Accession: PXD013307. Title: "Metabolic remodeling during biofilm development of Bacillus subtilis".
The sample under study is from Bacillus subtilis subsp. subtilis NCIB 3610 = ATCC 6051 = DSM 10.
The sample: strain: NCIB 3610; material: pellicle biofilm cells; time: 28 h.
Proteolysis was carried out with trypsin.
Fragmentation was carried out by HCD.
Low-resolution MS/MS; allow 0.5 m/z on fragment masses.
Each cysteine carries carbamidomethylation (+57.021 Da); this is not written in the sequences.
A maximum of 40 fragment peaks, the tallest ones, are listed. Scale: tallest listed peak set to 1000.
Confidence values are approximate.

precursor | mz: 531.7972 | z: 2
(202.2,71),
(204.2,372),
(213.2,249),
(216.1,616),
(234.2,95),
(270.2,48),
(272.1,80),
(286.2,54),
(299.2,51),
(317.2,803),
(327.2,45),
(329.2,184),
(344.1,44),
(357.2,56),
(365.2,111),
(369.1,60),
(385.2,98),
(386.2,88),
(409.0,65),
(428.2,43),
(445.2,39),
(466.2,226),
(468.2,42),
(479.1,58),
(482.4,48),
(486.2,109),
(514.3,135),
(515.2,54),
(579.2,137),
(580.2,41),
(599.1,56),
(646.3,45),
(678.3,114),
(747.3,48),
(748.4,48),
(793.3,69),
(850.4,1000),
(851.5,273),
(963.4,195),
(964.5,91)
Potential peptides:
1) VLGDVITMSK - near certain
PTMs: none | Formula: C46H83N11O15S | Calculated monoisotopic mass: 1061.5791 Da | Mass error: +0.7 ppm | Matched intensity: 57% | Precursor neutral mass: 1061.580 Da
Ions assigned: 213.2 is b2, 216.1 is y2-H2O, 234.2 is y2, 270.2 is b3, 357.2 is a4, 365.2 is y3, 385.2 is b4, 466.2 is y4, 482.4 is y9^2+, 579.2 is y5, 580.2 is y5 13C, 678.3 is y6, 793.3 is y7, 850.4 is y8, 851.5 is y8 13C, 963.4 is y9, 964.5 is y9 13C